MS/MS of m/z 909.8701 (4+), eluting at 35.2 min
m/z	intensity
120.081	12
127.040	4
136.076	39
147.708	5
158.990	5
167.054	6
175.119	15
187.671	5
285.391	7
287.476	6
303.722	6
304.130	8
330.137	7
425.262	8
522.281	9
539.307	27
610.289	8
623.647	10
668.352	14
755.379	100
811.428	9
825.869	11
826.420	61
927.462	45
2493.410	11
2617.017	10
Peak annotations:
175.119,y(1) +R
425.262,y(3) +HL
539.307,y(4) +N
668.352,y(5) +E
755.379,y(6) +S
826.420,y(7) +A
927.462,y(8) +T
522.281,y(4)-NH3
120.081,immonium F
136.076,immonium Y
Assignment: YLYN[+0.9840]DC[+57.0215]PGPGQDTDC[+57.0215]REC[+57.0215]ESGSFTASENHLR (unlikely, 30%); else YLYNDC[+57.0215]PGPGQ[+0.9840]DTDC[+57.0215]REC[+57.0215]ESGSFTASENHLR (unlikely, 20%); else something unlisted (possible, 50%)
Precursor neutral mass: 3635.451 Da

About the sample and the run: The sample derives from Homo sapiens. The fragmentation method was HCD.